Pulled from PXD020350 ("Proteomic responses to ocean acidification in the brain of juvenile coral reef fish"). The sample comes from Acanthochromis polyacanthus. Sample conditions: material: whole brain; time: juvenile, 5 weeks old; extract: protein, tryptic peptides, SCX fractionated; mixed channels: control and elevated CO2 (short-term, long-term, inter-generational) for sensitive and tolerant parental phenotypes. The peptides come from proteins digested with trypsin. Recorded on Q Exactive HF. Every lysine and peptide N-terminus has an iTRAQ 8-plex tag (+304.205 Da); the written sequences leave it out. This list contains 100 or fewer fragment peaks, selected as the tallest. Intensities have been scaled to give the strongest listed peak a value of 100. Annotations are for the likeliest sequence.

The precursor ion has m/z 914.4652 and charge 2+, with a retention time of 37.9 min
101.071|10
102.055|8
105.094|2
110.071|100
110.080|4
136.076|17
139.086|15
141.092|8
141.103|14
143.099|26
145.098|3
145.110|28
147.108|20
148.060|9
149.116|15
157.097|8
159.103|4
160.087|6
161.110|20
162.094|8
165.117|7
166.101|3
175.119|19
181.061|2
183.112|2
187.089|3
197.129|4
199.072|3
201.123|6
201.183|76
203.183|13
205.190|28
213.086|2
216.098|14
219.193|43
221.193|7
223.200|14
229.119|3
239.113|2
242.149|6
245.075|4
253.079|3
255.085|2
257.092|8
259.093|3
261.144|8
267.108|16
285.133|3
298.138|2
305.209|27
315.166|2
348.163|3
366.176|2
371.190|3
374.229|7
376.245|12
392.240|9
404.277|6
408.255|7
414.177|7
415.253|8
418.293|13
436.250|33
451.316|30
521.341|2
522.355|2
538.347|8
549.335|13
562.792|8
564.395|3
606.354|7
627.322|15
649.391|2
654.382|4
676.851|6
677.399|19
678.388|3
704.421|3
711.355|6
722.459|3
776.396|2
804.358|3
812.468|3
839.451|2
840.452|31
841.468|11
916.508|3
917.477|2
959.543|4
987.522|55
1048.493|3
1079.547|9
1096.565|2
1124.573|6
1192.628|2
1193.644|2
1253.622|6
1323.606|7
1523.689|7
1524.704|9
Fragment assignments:
y1 148.060
y2 261.144
b1 436.250
b2 549.335
b3 606.354
b4 677.399
b5 840.452
b6 987.522
b7 1124.573
b7^2 562.792
b8 1253.622
b8^2 627.322
b9^2 676.851
y3-H2O 371.190
b10-H2O^2 711.355
a1 408.255
a2 521.341
internal LGA 242.149
internal VSQ 315.166
internal HEV-H2O 348.163
internal HEV 366.176
internal FHE 414.177
immonium Q 101.071
immonium E 102.055
immonium H 110.071
immonium Y 136.076
tag ion 305.209
Proposed peptide: MLGAYFHEVSQLE
Estimated confidence: 99%
Molecular formula: C76[13C]7H126N19[15N]O24S
Calculated mass: 1826.9180 Da
Share of listed intensity explained: 39%
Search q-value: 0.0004
From protein: Cytosolic non-specific dipeptidase (A0A3Q1FCL3)
Species: Acanthochromis polyacanthus
Residues the ladder does not order: S10-Q11